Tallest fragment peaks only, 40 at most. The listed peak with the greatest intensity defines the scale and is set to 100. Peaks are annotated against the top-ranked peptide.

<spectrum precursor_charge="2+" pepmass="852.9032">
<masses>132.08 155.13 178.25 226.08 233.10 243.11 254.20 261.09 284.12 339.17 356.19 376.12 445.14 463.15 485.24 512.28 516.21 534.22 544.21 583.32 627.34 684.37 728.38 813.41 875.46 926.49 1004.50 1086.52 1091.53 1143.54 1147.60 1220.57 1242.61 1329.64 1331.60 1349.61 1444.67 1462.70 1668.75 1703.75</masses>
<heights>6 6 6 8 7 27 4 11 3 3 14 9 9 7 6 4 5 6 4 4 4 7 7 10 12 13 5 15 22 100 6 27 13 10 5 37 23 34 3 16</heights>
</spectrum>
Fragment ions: 155.13 is y1 +K[+8.0142] | 254.20 is y2 +V | 627.34 is y6 | 728.38 is y7 +T | 875.46 is y8 +F | 1004.50 is y9 +E | 1091.53 is y10 +S | 1220.57 is y11 +E | 1349.61 is y12 +E | 1462.70 is y13 +L | 243.11 is b2 +NQ | 356.19 is b3 +L | 485.24 is b4 +E | 1331.60 is y12-H2O | 226.08 is b2-NH3 | 339.17 is b3-NH3
Peptide call: NQLEESEFTC[+57.0215]AAAVK[+8.0142], high, 99%
PTMs: carbamidomethylation on C10 and a heavy SILAC label on K15
Chemical formula: C65[13C]6H113N17[15N]2O27S
Theoretical neutral mass: 1703.7916 Da
Precursor error: +0.1 ppm
Bond coverage: 10 of 14
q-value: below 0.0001
From protein: Unconventional myosin-XVIIIa (MYO18A, Q92614)
Location: 1690-1704
Protein's organism: Homo sapiens

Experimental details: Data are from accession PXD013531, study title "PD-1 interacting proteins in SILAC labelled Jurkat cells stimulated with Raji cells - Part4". Sample source (organism): Homo sapiens. Sample conditions: strain: Jurkat T cells with heavy-labelled Raji B cells; material: PD-1-OST affinity-purified complexes from cell lysate; extract: Strep-Tactin affinity purification. The enzyme used for digestion was trypsin. Measured on Orbitrap Fusion Lumos. Charge deconvolution was applied to those fragments whose charge was readable.